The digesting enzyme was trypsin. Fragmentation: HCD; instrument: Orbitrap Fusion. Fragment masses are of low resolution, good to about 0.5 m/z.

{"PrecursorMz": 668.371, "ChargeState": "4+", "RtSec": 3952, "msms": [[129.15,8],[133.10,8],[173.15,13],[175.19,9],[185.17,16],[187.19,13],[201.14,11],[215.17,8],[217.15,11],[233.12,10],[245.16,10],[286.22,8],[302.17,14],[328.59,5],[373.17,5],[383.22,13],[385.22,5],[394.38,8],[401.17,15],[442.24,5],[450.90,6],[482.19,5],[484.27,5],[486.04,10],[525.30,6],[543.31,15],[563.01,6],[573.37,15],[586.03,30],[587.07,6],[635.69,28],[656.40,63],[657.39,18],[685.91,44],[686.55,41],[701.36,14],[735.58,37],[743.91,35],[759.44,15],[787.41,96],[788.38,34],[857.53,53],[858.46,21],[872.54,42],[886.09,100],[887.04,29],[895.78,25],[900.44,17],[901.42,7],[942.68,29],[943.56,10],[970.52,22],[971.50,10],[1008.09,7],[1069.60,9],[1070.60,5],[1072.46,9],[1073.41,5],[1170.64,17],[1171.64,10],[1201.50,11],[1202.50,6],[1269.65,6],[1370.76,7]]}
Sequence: RVGETLMIGDEVTVTVLGVKGNQVR (prob. 99%)
Modifications: none
Formula: C114H200N34O37S
Cleavages seen: 15 of 24
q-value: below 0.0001
Residues whose order the peaks leave open: R1-E4, G9-D10, G18-K20, G21-V24
Labelled peaks:
- a1, 129.15
- y1, 175.19
- b6++, 328.59
- y3-NH3, 385.22
- b7++, 394.38
- b4, 442.24
- b8++, 450.90
- y9++, 486.04
- b5-H2O, 525.30
- b5, 543.31
- y5, 573.37
- y11++, 586.03
- y12++, 635.69
- b6, 656.40
- b6 iso1, 657.39
- y13++, 685.91
- y6 or b13++, 701.36
- y14++, 735.58
- y21+++, 743.91
- a7, 759.44
- b7, 787.41
- b7 iso1, 788.38
- y8, 857.53
- y8 iso1, 858.46
- a8, 872.54
- y17++, 886.09
- b8, 900.44
- b8 iso1, 901.42
- y18++, 942.68
- y9, 970.52
- y9 iso1, 971.50
- y19++, 1008.09
- y10, 1069.60
- y10 iso1, 1070.60
- b10, 1072.46
- b10 iso1, 1073.41
- y11, 1170.64
- y11 iso1, 1171.64
- b11, 1201.50
- b11 iso1, 1202.50
- y12, 1269.65
- y13, 1370.76